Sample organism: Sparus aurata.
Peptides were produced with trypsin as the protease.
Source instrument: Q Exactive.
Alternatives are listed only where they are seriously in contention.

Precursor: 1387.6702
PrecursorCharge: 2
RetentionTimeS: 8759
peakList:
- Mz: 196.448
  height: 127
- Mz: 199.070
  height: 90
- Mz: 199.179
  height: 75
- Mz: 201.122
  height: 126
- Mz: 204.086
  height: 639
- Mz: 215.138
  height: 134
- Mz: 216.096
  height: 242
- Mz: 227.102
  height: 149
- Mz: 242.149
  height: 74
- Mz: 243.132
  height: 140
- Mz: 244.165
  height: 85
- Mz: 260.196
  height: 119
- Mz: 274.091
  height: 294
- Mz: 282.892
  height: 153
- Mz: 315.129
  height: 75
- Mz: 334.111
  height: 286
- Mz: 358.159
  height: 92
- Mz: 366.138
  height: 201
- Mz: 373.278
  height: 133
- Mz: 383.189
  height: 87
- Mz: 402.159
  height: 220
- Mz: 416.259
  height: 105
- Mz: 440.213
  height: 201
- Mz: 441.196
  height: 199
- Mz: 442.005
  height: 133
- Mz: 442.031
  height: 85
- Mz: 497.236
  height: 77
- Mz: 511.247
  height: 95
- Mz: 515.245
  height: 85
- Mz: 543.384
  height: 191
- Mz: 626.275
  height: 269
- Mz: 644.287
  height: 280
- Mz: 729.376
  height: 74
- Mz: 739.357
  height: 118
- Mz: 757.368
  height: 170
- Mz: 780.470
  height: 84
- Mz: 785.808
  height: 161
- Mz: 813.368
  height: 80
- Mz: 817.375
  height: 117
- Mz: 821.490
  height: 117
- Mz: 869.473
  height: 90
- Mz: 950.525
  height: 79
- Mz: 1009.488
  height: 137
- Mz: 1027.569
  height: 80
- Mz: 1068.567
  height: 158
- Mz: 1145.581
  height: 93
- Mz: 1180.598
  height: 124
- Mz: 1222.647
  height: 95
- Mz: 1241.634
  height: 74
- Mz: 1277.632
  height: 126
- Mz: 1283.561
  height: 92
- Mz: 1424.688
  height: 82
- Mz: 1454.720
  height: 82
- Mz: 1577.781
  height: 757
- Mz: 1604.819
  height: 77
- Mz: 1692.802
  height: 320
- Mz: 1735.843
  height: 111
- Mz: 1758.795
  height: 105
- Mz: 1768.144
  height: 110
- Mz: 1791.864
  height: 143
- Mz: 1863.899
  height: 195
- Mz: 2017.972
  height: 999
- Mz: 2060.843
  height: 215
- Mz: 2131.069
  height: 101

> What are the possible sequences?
{"ELSQADLPEVDPEENSAEFMGILIK": 0.99}

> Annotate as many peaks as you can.
internal-LS = 201.122 | a2+ = 215.138 | internal-SQ = 216.096 | internal-PE = 227.102 | b2+ = 243.132 | y2+ = 260.196 | internal-QAD = 315.129 | y3+ = 373.278 | internal-SQAD = 402.159 | b4-H2O+ = 440.213 | b4-NH3+ = 441.196 | b5-H2O+ = 511.247 | y5+ = 543.384 | b6-H2O+ = 626.275 | b6+ = 644.287 | a7+ = 729.376 | b7-H2O+ = 739.357 | b7+ = 757.368 | y7+ = 821.490 | y8+ = 950.525 | y18++ = 1009.488 | y11+ = 1222.647 | y14+ = 1577.781 | y15+ = 1692.802 | y16+ = 1791.864 | y18+ = 2017.972 | y19+ = 2131.069

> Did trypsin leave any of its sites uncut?
Count: 0.

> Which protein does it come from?
Exocyst complex component Sec8 (EXOC4, A0A671Z1S1), residues 266 to 290.

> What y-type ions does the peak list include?
y2, y3, y5, y7, y8, y11, y14, y15, y16, y18 and y19.